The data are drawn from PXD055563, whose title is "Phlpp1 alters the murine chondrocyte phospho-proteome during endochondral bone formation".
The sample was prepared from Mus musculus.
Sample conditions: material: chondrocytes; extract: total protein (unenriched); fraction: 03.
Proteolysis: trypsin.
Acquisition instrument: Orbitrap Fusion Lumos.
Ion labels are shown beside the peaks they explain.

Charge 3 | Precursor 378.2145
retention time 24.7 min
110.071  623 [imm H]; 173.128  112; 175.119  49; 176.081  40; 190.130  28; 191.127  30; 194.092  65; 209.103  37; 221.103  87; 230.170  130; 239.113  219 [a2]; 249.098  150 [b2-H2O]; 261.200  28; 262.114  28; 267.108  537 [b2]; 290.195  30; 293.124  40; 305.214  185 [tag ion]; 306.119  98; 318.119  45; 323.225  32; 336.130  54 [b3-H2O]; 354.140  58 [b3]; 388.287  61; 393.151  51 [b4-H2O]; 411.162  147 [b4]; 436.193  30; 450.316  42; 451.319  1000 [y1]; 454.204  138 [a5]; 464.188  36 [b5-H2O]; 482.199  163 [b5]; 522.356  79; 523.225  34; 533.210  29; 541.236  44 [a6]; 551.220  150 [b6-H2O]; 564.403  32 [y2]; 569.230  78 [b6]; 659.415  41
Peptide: HESGASIK(tmtpro)
Confidence: firm
Modifications: a TMTpro tag on K8
Molecular formula: C42[13C]7H82N12[15N]2O16
Monoisotopic mass: 1131.6209 Da
Precursor mass error: +0.7 ppm
Organism: Mus musculus